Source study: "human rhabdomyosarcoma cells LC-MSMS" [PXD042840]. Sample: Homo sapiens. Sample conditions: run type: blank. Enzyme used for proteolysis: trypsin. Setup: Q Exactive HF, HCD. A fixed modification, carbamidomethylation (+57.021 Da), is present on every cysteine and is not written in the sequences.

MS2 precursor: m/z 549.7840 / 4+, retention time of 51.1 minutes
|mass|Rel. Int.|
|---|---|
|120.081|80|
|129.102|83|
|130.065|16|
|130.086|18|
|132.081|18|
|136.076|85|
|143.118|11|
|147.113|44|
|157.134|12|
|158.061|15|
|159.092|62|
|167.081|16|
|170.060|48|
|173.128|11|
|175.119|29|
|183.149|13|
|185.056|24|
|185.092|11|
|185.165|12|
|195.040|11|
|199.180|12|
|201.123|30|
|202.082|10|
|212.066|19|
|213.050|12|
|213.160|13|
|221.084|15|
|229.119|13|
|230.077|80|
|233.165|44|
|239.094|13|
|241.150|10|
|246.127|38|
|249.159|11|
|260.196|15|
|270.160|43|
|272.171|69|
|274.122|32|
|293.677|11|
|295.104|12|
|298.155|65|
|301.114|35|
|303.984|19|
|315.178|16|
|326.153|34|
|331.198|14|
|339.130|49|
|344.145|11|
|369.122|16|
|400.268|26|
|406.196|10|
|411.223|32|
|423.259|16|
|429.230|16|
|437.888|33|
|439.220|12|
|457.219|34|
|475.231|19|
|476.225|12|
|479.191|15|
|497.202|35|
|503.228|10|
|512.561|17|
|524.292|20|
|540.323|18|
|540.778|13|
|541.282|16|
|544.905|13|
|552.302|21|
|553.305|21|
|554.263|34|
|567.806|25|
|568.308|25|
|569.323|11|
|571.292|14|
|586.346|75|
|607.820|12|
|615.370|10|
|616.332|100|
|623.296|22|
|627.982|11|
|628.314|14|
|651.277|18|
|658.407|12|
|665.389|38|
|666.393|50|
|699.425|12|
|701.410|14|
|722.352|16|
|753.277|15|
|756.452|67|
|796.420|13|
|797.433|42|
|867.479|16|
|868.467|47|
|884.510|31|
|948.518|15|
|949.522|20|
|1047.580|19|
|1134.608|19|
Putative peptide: WKPPMIDN[Ammonia-loss]PSYQGIWKPR
Certainty: likely, 70%
Alternatives: something unlisted (unlikely, 30%)
Measured neutral mass: 2195.107 Da
Labelled peaks:
136.076  immonium Y
159.092  immonium W
175.119  y1
272.171  y2
293.677  y4 2+
298.155  b2-NH3
315.178  b2
326.153  int PPM
400.268  y3
411.223  y10 3+
524.292  y8 2+
554.263  int PPMID
567.806  y9 2+
568.308  y9 2+ isotope
569.323  y4-NH3
586.346  y4
607.820  y10-NH3 2+
616.332  y10 2+
623.296  b5-NH3
627.982  y16 3+
628.314  y16 3+ isotope
651.277  int PPMIDN[Ammonia-loss]
699.425  y5
722.352  y12 2+
756.452  y6
867.479  y7-NH3
884.510  y7
1047.580  y8
1134.608  y9